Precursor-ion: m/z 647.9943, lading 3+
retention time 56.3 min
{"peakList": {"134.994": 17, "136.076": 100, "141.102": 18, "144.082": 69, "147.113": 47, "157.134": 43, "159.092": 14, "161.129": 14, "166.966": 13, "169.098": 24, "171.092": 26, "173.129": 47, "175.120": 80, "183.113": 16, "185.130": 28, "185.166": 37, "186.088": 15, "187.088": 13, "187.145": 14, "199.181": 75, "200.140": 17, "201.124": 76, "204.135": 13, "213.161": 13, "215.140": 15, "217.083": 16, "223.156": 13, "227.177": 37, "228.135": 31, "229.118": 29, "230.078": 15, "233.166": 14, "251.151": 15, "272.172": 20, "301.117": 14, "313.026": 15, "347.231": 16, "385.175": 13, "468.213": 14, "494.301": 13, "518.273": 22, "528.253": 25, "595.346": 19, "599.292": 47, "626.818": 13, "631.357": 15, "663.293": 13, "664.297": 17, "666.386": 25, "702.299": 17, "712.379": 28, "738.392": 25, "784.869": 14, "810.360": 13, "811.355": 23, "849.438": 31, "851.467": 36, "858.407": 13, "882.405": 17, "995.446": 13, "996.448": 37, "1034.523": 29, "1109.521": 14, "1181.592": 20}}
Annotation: 175.120 y(1); 199.181 a(2); 227.177 b(2); 301.117 NDA internal; 528.253 y(4); 599.292 y(5); 626.818 y(11)++; 712.379 y(6); 784.869 y(14)++; 849.438 y(7); 858.407 y(15)++; 1034.523 y(9); 1181.592 y(10)
Putative peptide: ILFSNDAFGQHIASHER
Estimated confidence: 0.99
Theoretical neutral mass: 1940.9493 Da | Precursor error: +6.1 ppm | Explained intensity: 26% | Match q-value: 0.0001 | Source protein: Putative nitric oxide detoxifying norVW flavorubredoxin (norVW, Q1Q1M6) | Location: 159-175 | Order not fixed by the main ion series: S4-D6, G9-Q10, S14-E16

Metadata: Organisms in this study: Candidatus Kuenenia stuttgartensis and Candidatus Brocadia sapporoensis. Conditions of this sample: material: enrichment culture biomass. The protein sample was treated with trypsin for digestion. Fragment spectra were generated by HCD and measured on Q Exactive.